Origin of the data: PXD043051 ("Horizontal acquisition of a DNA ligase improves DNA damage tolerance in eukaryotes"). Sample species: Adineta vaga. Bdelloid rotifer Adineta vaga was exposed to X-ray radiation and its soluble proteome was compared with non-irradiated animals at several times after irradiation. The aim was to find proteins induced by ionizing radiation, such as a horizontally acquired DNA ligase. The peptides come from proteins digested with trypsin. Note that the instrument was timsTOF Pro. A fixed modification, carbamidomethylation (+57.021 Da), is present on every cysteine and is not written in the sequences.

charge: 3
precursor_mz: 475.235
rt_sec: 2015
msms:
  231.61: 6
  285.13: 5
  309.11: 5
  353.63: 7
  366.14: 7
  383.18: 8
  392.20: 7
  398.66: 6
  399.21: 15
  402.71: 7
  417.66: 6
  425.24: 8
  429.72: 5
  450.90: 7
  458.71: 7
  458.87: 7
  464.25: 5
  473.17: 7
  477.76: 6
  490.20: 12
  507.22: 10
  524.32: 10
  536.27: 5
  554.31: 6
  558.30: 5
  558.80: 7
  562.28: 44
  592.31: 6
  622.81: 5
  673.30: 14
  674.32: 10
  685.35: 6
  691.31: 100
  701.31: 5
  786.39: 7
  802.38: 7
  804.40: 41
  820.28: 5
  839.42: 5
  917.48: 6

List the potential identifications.
YQTNLLEYSHR
Conf.: 98%
Alternative assignments: -

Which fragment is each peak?
399.21 (y3) | 402.71 (y6++) | 490.20 (b4-NH3) | 507.22 (b4) | 562.28 (y4) | 691.31 (y5) | 786.39 (y6-H2O) | 804.40 (y6) | 917.48 (y7)

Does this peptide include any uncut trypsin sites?
None were missed.

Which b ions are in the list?
b4.

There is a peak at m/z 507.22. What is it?
The peak at m/z 507.22 is b4: the first 4 residues (YQTN), charge 1+.